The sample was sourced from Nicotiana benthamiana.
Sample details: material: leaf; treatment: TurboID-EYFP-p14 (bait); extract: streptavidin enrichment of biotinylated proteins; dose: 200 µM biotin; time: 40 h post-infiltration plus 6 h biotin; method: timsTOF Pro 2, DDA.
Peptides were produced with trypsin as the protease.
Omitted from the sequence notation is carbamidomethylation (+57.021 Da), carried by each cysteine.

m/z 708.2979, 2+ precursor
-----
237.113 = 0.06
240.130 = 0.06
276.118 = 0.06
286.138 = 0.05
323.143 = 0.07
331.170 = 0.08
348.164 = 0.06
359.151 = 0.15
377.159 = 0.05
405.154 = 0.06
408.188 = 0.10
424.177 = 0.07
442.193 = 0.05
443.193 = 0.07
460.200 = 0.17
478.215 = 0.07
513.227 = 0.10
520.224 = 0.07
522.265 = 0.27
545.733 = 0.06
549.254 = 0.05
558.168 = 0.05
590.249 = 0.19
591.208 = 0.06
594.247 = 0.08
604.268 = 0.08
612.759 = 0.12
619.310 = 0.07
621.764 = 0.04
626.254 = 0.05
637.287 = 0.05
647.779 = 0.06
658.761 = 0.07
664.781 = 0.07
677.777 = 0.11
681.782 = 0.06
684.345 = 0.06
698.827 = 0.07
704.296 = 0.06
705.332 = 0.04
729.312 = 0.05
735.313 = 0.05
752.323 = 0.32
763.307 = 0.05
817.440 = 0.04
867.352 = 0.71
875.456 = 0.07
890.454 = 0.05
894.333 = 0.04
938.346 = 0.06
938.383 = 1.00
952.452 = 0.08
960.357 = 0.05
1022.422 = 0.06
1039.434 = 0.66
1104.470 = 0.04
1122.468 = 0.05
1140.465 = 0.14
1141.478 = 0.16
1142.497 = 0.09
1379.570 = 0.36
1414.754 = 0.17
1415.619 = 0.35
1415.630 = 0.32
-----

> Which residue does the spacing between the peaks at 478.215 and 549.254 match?
The gap comes to 71.039. The residue that fits is alanine (A), residue mass 71.037.

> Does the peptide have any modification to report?
Modifications to report: none.

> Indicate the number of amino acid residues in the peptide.
It has 13 residues.

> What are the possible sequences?
SSTTTADDDFEAR [0.99]

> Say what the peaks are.
m/z 276.118: b3
m/z 359.151: b4-H2O
m/z 460.200: b5-H2O
m/z 478.215: b5
m/z 520.224: y9++
m/z 522.265: y4
m/z 549.254: b6
m/z 612.759: y11-NH3++
m/z 637.287: y5
m/z 664.781: y12++
m/z 752.323: y6
m/z 867.352: y7
m/z 894.333: b9
m/z 938.383: y8
m/z 1022.422: y9-NH3
m/z 1039.434: y9
m/z 1122.468: y10-H2O
m/z 1140.465: y10
m/z 1141.478: y10 iso1

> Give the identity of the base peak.
m/z 938.383 is due to y8, that is, the last 8 residues (ADDDFEAR), charge 1+.